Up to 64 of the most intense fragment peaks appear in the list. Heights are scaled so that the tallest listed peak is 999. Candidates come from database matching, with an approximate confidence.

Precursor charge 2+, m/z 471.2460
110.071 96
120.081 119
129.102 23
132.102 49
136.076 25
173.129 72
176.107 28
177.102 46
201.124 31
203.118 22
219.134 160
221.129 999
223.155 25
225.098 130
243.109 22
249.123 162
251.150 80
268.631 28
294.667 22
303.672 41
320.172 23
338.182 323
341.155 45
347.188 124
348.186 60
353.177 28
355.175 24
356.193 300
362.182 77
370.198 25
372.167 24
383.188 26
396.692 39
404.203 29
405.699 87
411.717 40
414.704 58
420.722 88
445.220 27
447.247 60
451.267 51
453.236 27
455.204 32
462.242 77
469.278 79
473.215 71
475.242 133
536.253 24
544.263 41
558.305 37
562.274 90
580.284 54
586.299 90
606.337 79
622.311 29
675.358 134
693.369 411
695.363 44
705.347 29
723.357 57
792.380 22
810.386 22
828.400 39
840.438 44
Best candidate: TFSHIHSI (confidence 85%); or TFSHLHSL (confidence 15%)
Leucine and isoleucine cannot be told apart here.
Mods: none | Molecular formula: C43H64N12O12 | Calculated mass: 940.4767 Da | Mass error: +0.8 ppm
Labelled peaks for the first candidate: 110.071 -> imm H, 120.081 -> imm F, 132.102 -> y1, 201.124 -> y2-H2O, 219.134 -> y2, 221.129 -> a2, 223.155 -> internal HI-CO, 225.098 -> internal SH, 249.123 -> b2, 251.150 -> internal HI, 294.667 -> y5-H2O^2+, 303.672 -> y5^2+, 338.182 -> y3-H2O, 347.188 -> y6^2+, 353.177 -> b6-H2O^2+, 356.193 -> y3, 362.182 -> b6^2+, 372.167 -> internal FSH, 396.692 -> b7-H2O^2+, 405.699 -> b7^2+, 411.717 -> y7-H2O^2+, 420.722 -> y7^2+, 445.220 -> a4, 451.267 -> y4-H2O, 455.204 -> b4-H2O, 462.242 -> p-H2O^2+, 469.278 -> y4, 473.215 -> b4, 475.242 -> internal SHIH, 558.305 -> a5, 586.299 -> b5, 606.337 -> y5, 675.358 -> y6-H2O, 693.369 -> y6, 695.363 -> a6, 705.347 -> b6-H2O, 723.357 -> b6, 792.380 -> b7-H2O, 810.386 -> b7, 840.438 -> y7

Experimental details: The sample derives from Homo sapiens. Recorded for this sample: extract: HLA-I bound peptides (immunoprecipitation). Sample preparation did not include digestion with a protease. MS instrument: Orbitrap Fusion Lumos | fragmentation: HCD.